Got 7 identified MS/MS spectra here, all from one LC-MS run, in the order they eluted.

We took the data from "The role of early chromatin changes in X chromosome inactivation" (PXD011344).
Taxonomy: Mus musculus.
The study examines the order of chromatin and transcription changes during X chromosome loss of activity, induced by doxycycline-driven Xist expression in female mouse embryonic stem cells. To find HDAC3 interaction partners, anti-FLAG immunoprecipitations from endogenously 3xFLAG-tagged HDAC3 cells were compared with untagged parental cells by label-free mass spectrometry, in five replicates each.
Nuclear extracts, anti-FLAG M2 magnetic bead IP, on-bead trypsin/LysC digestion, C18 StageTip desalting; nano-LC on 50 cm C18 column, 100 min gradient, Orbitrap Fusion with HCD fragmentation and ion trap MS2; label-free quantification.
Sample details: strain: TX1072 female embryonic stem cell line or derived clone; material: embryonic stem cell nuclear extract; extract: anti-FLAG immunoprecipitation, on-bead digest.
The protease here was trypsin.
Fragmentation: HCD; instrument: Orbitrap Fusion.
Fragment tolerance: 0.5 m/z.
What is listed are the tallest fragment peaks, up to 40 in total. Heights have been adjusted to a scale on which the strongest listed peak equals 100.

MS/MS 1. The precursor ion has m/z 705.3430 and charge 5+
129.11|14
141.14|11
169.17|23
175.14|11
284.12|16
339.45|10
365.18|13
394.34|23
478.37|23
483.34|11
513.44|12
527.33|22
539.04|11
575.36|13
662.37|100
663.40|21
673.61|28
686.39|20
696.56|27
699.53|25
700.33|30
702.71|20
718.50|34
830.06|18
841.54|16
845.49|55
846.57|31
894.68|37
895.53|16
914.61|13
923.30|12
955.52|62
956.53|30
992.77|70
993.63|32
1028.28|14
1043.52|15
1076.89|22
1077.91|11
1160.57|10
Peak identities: y1 175.14, y16 2+ 830.06, y17 2+ 894.68, y19 2+ 992.77, y19 3+ 662.37, y20 2+ 1028.28, y21 2+ 1076.89, y21 3+ 718.50, b5 483.34, b7 2+ 339.45, b9 845.49, b15 2+ 686.39, y5-NH3 527.33, y23-H2O 2+ 1160.57, b2-H2O 141.14, a10 914.61, b9 M+1 846.57
Potential peptides:
* ASAPRPPPAPADGADPAPVEESEARPDGEGSPSKGR - 0.90
Bonds covered: 9 of 35; Observed mass: 3521.679 Da; Residues whose order the peaks leave open: A1-R5, P8-A9, P10-D15, P18-V19, E21-G35

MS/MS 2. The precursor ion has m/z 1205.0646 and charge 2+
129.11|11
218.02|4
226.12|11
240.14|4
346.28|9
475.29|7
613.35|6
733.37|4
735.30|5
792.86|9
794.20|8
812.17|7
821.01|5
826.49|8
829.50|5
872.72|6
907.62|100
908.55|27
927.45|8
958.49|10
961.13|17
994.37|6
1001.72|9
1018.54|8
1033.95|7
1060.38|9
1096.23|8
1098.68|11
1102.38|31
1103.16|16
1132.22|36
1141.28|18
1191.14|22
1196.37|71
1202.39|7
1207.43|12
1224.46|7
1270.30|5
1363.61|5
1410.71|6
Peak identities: y2 218.02, y4 475.29, y6 733.37, y15 2+ 826.49, y17 2+ 961.13, y18 2+ 1018.54, b7 829.50, b8 958.49, b12 1363.61, b20 2+ 1132.22, y1-H2O 129.11, a11 1207.43, y3 or a3 346.28, p-H2O 2+ 1196.37
Potential peptides:
* LMEDRIAECSSQLAEEEEKAK - 0.99
Bonds covered: 10 of 20; Observed mass: 2408.115 Da; Residues whose order the peaks leave open: L1-E3, R5-I6, C9-Q12, L13-E15, E18-K19

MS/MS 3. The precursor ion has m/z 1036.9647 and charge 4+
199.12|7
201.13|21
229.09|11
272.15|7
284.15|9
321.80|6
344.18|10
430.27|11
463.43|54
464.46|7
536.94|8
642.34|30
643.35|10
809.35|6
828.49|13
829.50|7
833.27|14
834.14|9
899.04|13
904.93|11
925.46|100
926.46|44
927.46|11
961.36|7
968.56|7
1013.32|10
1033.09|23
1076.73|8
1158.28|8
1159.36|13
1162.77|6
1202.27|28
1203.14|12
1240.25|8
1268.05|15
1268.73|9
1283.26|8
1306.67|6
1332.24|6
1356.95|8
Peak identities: y2 272.15, y4 430.27, y6 642.34, y6 2+ 321.80, y8 828.49, y9 925.46, y9 2+ 463.43, y10 2+ 536.94, y34 3+ 1202.27, y36 3+ 1268.05, b2 229.09, b3 344.18, b24 2+ 1306.67, a2 201.13, y6 M+1 643.35, y8 M+1 829.50, y9 M+1 926.46
Potential peptides:
* DLDPTPADQYSGPSEHRTFDHSASSSLSSFPGEPDSAPR - 0.90
Bonds covered: 10 of 38; Observed mass: 4143.830 Da; Residues whose order the peaks leave open: D1-L2, P4-T5, P6-S24, S25-S29, G32-E33, P34-D35, S36-A37, P38-R39

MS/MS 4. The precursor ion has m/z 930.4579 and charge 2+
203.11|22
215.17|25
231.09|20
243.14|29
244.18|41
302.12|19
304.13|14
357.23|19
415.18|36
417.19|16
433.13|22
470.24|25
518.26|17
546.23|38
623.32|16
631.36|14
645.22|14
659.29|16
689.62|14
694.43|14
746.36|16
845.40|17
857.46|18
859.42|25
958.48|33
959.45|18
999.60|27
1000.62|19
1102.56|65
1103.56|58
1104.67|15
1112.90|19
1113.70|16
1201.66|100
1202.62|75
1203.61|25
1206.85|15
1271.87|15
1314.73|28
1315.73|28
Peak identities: y2 244.18, y3 357.23, y5 623.32, y6 694.43, y7 857.46, y9 999.60, y10 1102.56, y11 1201.66, y12 1314.73, b2 243.14, b4 415.18, b5 546.23, b6 659.29, a2 215.17, a5 518.26, a6 631.36, y9 M+1 1000.62, y11 M+1 1202.62, y12 M+1 1315.73
Potential peptides:
* IEGDMIVCAAYAHELPK - 0.99
Bonds covered: 11 of 16; Observed mass: 1858.901 Da; Residues whose order the peaks leave open: I1-E2, G3-D4, H13-E14, P16-K17

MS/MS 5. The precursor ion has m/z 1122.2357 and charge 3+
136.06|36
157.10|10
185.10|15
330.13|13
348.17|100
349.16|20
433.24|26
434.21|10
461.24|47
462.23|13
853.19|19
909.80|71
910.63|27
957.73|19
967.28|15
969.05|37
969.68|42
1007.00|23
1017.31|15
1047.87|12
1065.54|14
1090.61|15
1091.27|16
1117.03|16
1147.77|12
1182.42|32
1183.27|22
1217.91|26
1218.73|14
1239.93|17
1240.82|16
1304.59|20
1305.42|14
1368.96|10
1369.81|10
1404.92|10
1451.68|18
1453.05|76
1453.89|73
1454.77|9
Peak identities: y16 2+ 853.19, y17 2+ 909.80, y18 2+ 967.28, y22 2+ 1182.42, y23 2+ 1239.93, y24 2+ 1304.59, y25 2+ 1368.96, y27 2+ 1453.05, y27 3+ 969.05, b2 185.10, b3 348.17, b4 461.24, a2 157.10, a4 433.24, b3-H2O or y3-NH3 330.13, b28 3+ or y28 3+ 1007.00, imm(Y) 136.06, b4 M+1 462.23
Potential peptides:
* SPYLPAEEDALFVDLPGGPRGQQAQPQRAEK - 0.90
Bonds covered: 10 of 30; Observed mass: 3363.685 Da; Residues whose order the peaks leave open: S1-P2, P5-A6, A10-V13, P16-K31

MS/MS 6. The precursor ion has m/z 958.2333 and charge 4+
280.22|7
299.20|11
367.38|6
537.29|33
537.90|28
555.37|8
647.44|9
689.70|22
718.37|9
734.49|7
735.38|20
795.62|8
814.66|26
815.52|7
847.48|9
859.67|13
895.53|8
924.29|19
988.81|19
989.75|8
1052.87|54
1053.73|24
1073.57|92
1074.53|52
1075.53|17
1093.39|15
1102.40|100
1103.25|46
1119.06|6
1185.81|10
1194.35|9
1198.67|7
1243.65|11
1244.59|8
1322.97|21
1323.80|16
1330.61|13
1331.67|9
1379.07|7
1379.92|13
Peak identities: y7 647.44, y8 718.37, y9 847.48, y11 1073.57, y11 2+ 537.29, y13 1243.65, y14 1330.61, y17 2+ 814.66, b3 299.20, b7 734.49, b12 2+ 689.70, b14 2+ 795.62, b15 2+ 859.67, b16 2+ 924.29, b17 2+ 988.81, b18 2+ 1052.87, b19 2+ 1102.40, b19 3+ 735.38, b21 2+ 1194.35, b24 2+ 1322.97, b25 2+ 1379.07, y11 M+1 1074.53, y13 M+1 1244.59, y14 M+1 1331.67
Potential peptides:
* AARPPLQWEKVTPDQEEQVPSISGLPEEAGELSGGK - 0.99
Bonds covered: 17 of 35; Observed mass: 3828.904 Da; Residues whose order the peaks leave open: A1-R3, P4-Q7, W8-T12, P13-D14, P20-S21, P26-E27, G30-K36

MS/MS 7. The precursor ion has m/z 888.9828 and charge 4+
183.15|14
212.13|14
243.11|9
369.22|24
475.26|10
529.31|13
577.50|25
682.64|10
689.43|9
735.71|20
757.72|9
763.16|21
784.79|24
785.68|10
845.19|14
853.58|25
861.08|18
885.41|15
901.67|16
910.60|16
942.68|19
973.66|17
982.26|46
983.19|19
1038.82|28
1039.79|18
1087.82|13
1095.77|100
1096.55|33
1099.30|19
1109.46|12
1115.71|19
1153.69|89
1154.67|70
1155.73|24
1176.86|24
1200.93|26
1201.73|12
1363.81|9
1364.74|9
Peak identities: y3 369.22, y8 942.68, y10 1153.69, y12 1363.81, y12 2+ 682.64, y25 3+ 885.41, b4 2+ 243.11, b16 2+ 853.58, b19 2+ 982.26, b20 2+ 1038.82, b21 2+ 1095.77, b22 3+ 763.16, b23 2+ 1200.93, y10 2+ or y5-H2O 577.50, y10 M+1 1154.67, y12 M+1 1364.74
Potential peptides:
* KLLEGEETRFSTGGLSISGLNPLPNPSYLLPPR - 0.90
Bonds covered: 10 of 32; Observed mass: 3551.902 Da; Residues whose order the peaks leave open: K1-E4, G5-T8, R9-S16, I17-G19, P24-N25, P26-L30, P31-R33